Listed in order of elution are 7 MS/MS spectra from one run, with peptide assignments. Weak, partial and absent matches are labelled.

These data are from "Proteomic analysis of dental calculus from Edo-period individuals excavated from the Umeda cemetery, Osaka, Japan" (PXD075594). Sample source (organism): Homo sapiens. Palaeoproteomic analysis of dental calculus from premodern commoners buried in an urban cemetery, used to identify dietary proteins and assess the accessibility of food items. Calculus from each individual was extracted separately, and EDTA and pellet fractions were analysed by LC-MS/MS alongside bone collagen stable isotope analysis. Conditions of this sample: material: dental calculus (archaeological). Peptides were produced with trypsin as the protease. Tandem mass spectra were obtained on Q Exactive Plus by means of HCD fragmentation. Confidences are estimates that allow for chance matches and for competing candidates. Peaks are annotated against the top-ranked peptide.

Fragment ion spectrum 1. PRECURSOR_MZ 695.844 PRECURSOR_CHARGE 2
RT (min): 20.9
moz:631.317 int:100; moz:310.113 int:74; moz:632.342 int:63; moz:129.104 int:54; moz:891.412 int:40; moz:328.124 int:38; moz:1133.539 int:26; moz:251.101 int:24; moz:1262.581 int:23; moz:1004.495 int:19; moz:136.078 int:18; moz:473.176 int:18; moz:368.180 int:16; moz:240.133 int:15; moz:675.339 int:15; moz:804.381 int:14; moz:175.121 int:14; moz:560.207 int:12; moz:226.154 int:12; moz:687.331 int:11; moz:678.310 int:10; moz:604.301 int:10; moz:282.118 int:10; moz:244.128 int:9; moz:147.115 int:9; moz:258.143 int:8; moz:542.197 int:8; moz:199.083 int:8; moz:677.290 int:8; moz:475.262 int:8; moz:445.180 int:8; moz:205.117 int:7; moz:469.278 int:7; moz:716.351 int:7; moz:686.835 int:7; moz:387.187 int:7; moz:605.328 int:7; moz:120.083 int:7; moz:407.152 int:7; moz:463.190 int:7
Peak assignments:
175.121	y1 +R
475.262	y4 +QAT
604.301	y5 +E
675.339	y6 +A
804.381	y7 +E
891.412	y8 +S
1004.495	y9 +L
1133.539	y10 +E
1262.581	y11 +Q(deam)
258.143	b2 +KQ(deam)
387.187	b3 +E
240.133	b2-H2O
686.835	precursor-H2O++
687.331	precursor-NH3++
Peptide call: KQ(deam)ELSEAEQATR
Chance of being right: 0.99
Other candidates: none
Modifications: deamidation on Q2
Monoisotopic mass: 1389.6736 Da
From protein: Complement C3 (C3, P01024)
Location: 428-439
Neutral mass: 1389.673 Da
Residues the ladder does not order: Q9-T11

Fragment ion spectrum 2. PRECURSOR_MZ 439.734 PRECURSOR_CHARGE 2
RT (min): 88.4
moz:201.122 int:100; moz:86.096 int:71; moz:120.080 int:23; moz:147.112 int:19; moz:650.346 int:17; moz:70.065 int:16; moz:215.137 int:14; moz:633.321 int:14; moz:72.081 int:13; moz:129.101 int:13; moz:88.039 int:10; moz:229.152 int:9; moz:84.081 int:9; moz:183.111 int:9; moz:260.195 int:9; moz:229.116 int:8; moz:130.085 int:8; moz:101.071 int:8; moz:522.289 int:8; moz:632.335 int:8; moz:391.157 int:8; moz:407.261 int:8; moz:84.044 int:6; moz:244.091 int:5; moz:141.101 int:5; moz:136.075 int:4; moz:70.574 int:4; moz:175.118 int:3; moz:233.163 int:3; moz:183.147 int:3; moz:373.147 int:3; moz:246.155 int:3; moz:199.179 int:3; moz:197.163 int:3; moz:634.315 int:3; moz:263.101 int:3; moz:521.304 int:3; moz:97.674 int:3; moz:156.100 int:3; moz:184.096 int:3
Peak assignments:
147.112	y1 +K
260.195	y2 +L
407.261	y3 +F
522.289	y4 +N(deam)
650.346	y5 +Q
229.116	b2 +DL
129.101	y1-H2O
130.085	y1-NH3
633.321	y5-NH3
88.039	a1
201.122	a2
244.091	QN(deam) internal
263.101	N(deam)F internal
391.157	QN(deam)F internal
84.044	imm(Q-NH3)
84.081	imm(K-NH3)
86.096	imm(L/I)
101.071	imm(Q)
120.080	imm(F)
Peptide call: DLQN(deam)FLK
Chance of being right: 0.90
Other candidates: DLQ(deam)NFLK, probability 0.10
Modifications: deamidation on N4
Monoisotopic mass: 877.4545 Da
From protein: Protein S100-A9 (S100A9, P06702)
Location: 44-50
Neutral mass: 877.453 Da
Residues the ladder does not order: D1-L2

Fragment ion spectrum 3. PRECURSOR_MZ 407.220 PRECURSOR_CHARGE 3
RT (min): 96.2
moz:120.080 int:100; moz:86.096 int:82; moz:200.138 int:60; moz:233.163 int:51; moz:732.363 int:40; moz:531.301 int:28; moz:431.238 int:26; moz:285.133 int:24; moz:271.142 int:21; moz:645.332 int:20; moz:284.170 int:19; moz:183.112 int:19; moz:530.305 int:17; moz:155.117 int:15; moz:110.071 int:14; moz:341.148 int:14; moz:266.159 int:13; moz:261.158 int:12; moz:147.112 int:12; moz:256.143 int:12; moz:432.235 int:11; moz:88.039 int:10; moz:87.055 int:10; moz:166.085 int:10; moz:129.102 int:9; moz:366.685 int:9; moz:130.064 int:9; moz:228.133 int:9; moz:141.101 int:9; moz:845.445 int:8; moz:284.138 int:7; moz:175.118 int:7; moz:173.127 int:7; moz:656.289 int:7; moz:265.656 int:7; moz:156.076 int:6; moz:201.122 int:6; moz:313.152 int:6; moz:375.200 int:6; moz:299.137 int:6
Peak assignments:
147.112	y1 +K
284.170	y2 +H
431.238	y3 +F
530.305	y4 +V
265.656	y4++
645.332	y5 +N(deam)
732.363	y6 +S
366.685	y6++
845.445	y7 +L
228.133	b2 +NL
375.200	b3 +F
129.102	y1-H2O
266.159	y2-H2O
87.055	a1
200.138	a2
173.127	LS-CO internal
183.112	LS-H2O internal
201.122	LS internal
233.163	LF-CO internal
261.158	LF internal
285.133	FH internal
86.096	imm(L/I)
110.071	imm(H)
120.080	imm(F)
Peptide call: NLFLSN(deam)VFHK
Chance of being right: 0.99
Other candidates: none
Modifications: deamidation on N6
Monoisotopic mass: 1218.6397 Da
From protein: Serpin B10 (SERPINB10, P48595)
Location: 330-339
Neutral mass: 1218.638 Da
Residues the ladder does not order: N1-L2

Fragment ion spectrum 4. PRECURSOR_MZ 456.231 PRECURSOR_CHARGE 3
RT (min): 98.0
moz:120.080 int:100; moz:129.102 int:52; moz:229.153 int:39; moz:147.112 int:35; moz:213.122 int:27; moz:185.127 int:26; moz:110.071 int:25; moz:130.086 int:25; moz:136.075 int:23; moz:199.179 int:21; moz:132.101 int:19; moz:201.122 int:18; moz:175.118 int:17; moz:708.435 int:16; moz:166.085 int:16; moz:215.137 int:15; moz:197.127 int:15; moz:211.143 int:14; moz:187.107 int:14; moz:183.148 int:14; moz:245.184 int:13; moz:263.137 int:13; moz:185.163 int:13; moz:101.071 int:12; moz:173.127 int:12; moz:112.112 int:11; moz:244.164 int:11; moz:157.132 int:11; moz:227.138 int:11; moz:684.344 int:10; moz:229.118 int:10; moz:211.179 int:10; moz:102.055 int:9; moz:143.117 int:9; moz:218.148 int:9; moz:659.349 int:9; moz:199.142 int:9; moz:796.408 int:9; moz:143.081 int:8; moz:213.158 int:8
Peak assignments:
147.112	y1 +K
218.148	y2 +A
659.349	y5 +FFF
796.408	y6 +H
129.102	y1-H2O
130.086	y1-NH3
201.122	y2-NH3
187.107	a2
101.071	imm(Q)
110.071	imm(H)
120.080	imm(F)
Peptide call: (+26)-TSDQIHFFFAK
Chance of being right: 0.35
Other candidates: something unlisted, probability 0.65
Neutral mass: 1365.671 Da

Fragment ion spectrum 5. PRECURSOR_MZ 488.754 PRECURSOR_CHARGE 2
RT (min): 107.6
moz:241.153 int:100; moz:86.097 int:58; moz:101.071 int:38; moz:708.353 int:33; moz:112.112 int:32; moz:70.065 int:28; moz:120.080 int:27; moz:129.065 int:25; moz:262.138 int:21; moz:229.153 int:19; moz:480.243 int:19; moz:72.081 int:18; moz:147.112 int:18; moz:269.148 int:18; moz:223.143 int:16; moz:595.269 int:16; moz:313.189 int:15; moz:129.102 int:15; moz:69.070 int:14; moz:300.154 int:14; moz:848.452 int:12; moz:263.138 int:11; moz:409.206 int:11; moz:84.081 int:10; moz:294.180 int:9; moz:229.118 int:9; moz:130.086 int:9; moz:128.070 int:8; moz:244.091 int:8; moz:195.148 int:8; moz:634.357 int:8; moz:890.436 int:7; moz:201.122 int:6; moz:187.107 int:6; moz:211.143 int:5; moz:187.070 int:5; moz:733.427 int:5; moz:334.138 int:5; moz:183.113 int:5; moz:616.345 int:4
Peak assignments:
147.112	y1 +K
262.138	y2 +D
409.206	y3 +F
480.243	y4 +A
595.269	y5 +D
708.353	y6 +L
269.148	b2 +(+26)-EI
129.102	y1-H2O
130.086	y1-NH3
128.070	a1
241.153	a2
187.070	DA internal
201.122	LD-CO internal
229.118	LD internal
300.154	LDA internal
334.138	DAF internal
84.081	imm(K-NH3)
86.097	imm(L/I)
120.080	imm(F)
Peptide call: (+26)-EILDAFDK
Chance of being right: 0.85
Other candidates: something unlisted, probability 0.15
Modifications: an acetaldehyde adduct on the N-terminus
Monoisotopic mass: 975.4913 Da
From protein: Prosaposin (PSAP, P07602)
Location: 337-344
Neutral mass: 975.493 Da
Residues the ladder does not order: E1-I2

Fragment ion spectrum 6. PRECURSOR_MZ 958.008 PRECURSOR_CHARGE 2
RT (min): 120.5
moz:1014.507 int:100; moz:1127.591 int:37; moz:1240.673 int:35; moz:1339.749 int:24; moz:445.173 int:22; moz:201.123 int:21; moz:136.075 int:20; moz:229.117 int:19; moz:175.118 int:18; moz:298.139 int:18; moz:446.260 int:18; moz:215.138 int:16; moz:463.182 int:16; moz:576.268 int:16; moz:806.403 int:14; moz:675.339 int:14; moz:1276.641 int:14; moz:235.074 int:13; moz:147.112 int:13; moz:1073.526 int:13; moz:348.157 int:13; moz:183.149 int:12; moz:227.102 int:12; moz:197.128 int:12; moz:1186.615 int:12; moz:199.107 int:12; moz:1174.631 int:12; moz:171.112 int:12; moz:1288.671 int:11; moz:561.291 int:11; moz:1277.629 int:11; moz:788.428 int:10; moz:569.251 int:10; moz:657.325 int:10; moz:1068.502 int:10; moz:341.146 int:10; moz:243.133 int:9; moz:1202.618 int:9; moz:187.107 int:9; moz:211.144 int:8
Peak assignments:
147.112	y1 +K
446.260	y4 +GLQ(deam)
561.291	y5 +D
1014.507	y9
1127.591	y10 +L
1240.673	y11 +L
1339.749	y12 +V
229.117	b2 +DL
463.182	b4 +SM(ox)
576.268	b5 +I
675.339	b6 +V
788.428	b7 +L
298.139	b3-H2O
445.173	b4-H2O
657.325	b6-H2O
201.123	a2
171.112	GL internal
183.149	LP-CO internal
211.144	LP internal
215.138	EI-CO internal
235.074	SM(ox) internal
243.133	EI internal
341.146	PNE internal
348.157	LSM(ox) internal
Peptide call: DLSM(ox)IVLLPNEIDGLQ(deam)K
Chance of being right: 0.95
Other candidates: none
Modifications: oxidation on M4 and deamidation on Q16
Monoisotopic mass: 1914.0020 Da
Neutral mass: 1914.001 Da
Residues the ladder does not order: D1-L2, S3-M4, P9-I12, G14-Q16

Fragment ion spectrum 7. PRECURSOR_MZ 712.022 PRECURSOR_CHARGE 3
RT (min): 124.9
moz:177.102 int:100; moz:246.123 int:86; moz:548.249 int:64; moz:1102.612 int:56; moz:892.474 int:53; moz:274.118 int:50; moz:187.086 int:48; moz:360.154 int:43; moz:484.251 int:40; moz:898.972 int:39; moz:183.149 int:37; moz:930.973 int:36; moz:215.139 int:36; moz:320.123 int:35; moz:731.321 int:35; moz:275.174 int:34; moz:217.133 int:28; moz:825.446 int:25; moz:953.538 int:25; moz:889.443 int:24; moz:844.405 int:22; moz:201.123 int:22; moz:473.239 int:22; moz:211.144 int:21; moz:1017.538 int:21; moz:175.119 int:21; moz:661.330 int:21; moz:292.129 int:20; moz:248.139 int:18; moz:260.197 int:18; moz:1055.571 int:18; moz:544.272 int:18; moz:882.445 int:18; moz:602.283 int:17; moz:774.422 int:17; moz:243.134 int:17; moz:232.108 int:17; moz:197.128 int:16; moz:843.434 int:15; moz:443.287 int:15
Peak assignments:
175.119	y1 +R
548.249	y4 +PEM(ox)
661.330	y5 +L
774.422	y6 +L
889.443	y7 +D
1017.538	y8 +K
882.445	y14++
930.973	y15++ +P
274.118	b2 +SW
484.251	y4-CH4SO
825.446	y7-CH4SO
953.538	y8-CH4SO
898.972	y15-CH4SO++
246.123	a2
360.154	PFN(deam) internal
473.239	PFN(deam)L internal
602.283	PFN(deam)LE internal
731.321	PFN(deam)LEE internal
Peptide call: SWPFN(deam)LEEIKDLLPEM(ox)R
Chance of being right: 0.90
Other candidates: none
Modifications: deamidation on N5 and oxidation on M16
Monoisotopic mass: 2133.0452 Da
From protein: Ribonuclease T2 (RNASET2, O00584)
Location: 78-94
Neutral mass: 2133.044 Da
Residues the ladder does not order: S1-W2, F4-I9, P14-M16